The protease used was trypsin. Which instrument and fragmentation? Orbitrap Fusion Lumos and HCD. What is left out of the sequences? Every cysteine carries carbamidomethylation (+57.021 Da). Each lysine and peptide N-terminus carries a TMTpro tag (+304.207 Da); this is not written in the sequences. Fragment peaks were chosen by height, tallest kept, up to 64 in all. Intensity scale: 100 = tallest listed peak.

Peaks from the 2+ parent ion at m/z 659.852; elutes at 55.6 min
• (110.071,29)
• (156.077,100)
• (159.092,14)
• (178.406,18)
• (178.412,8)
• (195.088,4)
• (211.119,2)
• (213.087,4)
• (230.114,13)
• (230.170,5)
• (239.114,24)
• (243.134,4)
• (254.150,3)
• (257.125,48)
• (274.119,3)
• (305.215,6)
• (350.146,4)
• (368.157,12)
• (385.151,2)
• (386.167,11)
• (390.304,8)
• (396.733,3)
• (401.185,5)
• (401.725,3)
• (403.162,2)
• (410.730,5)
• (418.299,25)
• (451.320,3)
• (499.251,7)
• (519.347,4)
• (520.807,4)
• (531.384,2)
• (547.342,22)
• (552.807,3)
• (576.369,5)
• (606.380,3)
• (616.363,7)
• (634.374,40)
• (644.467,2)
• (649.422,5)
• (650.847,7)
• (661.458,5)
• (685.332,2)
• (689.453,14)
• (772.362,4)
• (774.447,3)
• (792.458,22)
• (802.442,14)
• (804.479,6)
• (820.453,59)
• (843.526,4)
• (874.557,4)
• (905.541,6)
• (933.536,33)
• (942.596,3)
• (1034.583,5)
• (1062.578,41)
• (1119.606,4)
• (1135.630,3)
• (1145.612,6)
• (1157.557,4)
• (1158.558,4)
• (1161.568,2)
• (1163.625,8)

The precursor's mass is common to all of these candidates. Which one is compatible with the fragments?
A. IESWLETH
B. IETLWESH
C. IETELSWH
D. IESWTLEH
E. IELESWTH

IESWLETH, labeled A.

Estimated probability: 0.99
Peak labels: 110.071 [H immonium]; 156.077 [y1]; 159.092 [W immonium]; 239.114 [y2-H2O]; 243.134 [int. LE]; 257.125 [y2]; 274.119 [int. SW]; 305.215 [cleaved tag]; 368.157 [y3-H2O]; 385.151 [int. ESW-H2O]; 386.167 [y3]; 390.304 [a1]; 403.162 [int. ESW]; 418.299 [b1]; 499.251 [y4]; 519.347 [a2]; 547.342 [b2]; 606.380 [a3]; 616.363 [b3-H2O]; 634.374 [b3]; 650.847 [parent-H2O++]; 685.332 [y5]; 772.362 [y6]; 792.458 [a4]; 802.442 [b4-H2O]; 820.453 [b4]; 905.541 [a5]; 933.536 [b5]; 1034.583 [a6]; 1062.578 [b6]; 1135.630 [a7]; 1145.612 [b7-H2O]; 1163.625 [b7]